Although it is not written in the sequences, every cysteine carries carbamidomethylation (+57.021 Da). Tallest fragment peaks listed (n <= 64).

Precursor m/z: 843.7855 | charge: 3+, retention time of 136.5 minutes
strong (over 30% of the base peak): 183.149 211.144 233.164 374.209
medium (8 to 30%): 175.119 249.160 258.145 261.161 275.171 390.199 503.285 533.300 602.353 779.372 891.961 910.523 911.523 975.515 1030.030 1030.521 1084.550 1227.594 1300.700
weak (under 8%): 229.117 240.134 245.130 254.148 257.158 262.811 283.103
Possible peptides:
#1 FLPIYLSGGILQHDPFEVLDQK [90%]
Calculated monoisotopic mass: 2528.3315 Da
Precursor mass error: +1.2 ppm
Explained intensity: 44%
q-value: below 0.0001
Source protein: Pyruvate, phosphate dikinase (LOC100786435, K7MJI6)
Residues: 864-885
Neutral mass: 2528.335 Da
Assignments: 275.171 is y2, 390.199 is y3, 503.285 is y4, 602.353 is y5, 975.515 is y8, 1227.594 is y10, 891.961 is y16++, 1030.030 is y18++, 261.161 is b2, 258.145 is y2-NH3, 233.164 is a2, 374.209 is internal PIY

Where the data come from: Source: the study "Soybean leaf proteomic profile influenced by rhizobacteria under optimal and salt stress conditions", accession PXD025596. Derived from Glycine max. Sample details: material: leaf; setting: growth chamber, vermiculite; time: 28 days after planting. enzyme=trypsin. Instrument of acquisition: Q Exactive HF.